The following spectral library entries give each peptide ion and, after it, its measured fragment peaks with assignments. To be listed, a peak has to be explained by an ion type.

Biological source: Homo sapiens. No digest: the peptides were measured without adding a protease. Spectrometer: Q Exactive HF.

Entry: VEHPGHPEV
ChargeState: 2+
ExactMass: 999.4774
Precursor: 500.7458
mz_array: [110.072, 199.108, 201.124, 227.104, 229.119, 235.120, 247.130, 249.099, 267.110, 292.142, 326.172, 344.183, 348.168, 366.179, 429.201, 463.232, 481.242, 518.238, 520.253, 538.264, 617.307, 629.318, 635.317, 657.313, 754.366, 772.377, 855.412, 883.409, 901.420, 1000.488]
intensity_array: [245, 59, 137, 197, 135, 37, 32, 31, 90, 191, 34, 477, 62, 440, 116, 34, 52, 78, 41, 72, 34, 218, 999, 476, 185, 971, 146, 460, 293, 857]
label: ["immonium H", "int(PE-CO)", "a2", "int(PE)", "b2", "int(HP)", "y2", "int(EH-H2O)", "int(EH)", "int(HPG)", "y3-H2O", "y3", "b3-H2O", "b3", "int(HPGH)", "b4", "y4", "int(PGHPE)", "b5", "y5", "y6-H2O", "a6", "y6", "b6", "b7", "y7", "a8", "b8", "y8", "p"]
Posterior probability: 0.99

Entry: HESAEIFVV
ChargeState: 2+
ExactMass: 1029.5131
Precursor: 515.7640
mz_array: [120.081, 215.139, 217.155, 219.150, 243.134, 247.144, 425.179, 554.221, 639.312, 667.306, 786.379, 796.365, 814.375, 913.443]
intensity_array: [488, 54, 112, 247, 55, 112, 49, 147, 53, 815, 134, 71, 999, 154]
label: ["immonium F", "int(EI-CO)", "y2", "int(FV-CO)", "int(EI)", "int(FV)", "b4", "b5", "a6", "b6", "a7", "b7-H2O", "b7", "b8"]
Posterior probability: 0.99

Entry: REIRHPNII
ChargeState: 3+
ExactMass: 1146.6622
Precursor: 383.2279
mz_array: [110.072, 132.102, 443.737, 555.338, 664.401, 692.396, 875.497, 903.492, 988.582, 999.551, 1016.577]
intensity_array: [446, 50, 53, 72, 81, 208, 437, 999, 469, 64, 44]
label: ["immonium H", "y1", "b7-NH3^2+", "b4", "a5", "b5", "a7", "b7", "a8", "b8-NH3", "b8"]
Posterior probability: 0.99

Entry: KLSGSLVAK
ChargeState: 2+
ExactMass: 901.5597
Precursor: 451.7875
mz_array: [129.103, 130.087, 147.113, 218.151, 661.390, 685.426, 756.464, 774.475, 902.568]
intensity_array: [999, 111, 165, 109, 588, 167, 66, 424, 621]
label: ["y1-H2O", "y1-NH3", "y1", "y2", "y7", "b7", "b8", "y8", "p"]
Posterior probability: 0.98

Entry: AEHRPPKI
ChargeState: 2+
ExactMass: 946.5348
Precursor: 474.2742
mz_array: [110.072, 173.093, 201.087, 323.209, 338.147, 357.251, 365.722, 454.304, 479.310, 494.248, 610.405, 747.465, 816.451, 858.496, 876.508, 947.544]
intensity_array: [17, 49, 31, 19, 28, 10, 11, 99, 21, 77, 91, 512, 219, 32, 68, 999]
label: ["immonium H", "a2", "b2", "int(PPK)", "b3", "y3", "y6-NH3^2+", "y4", "int(RPPK)", "b4", "y5", "y6", "b7", "y7-H2O", "y7", "p"]
Posterior probability: 0.99

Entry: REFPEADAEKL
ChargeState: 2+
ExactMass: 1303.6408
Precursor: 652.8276
mz_array: [120.081, 260.198, 433.221, 460.279, 659.317, 730.355, 845.382, 872.440, 916.420, 1017.467, 1045.462, 1173.557, 1304.653]
intensity_array: [10, 56, 22, 21, 30, 20, 158, 10, 105, 58, 424, 10, 999]
label: ["immonium F", "y2", "b3", "y4", "b5", "b6", "b7", "y8", "b8", "a9", "b9", "b10", "p"]
Posterior probability: 0.99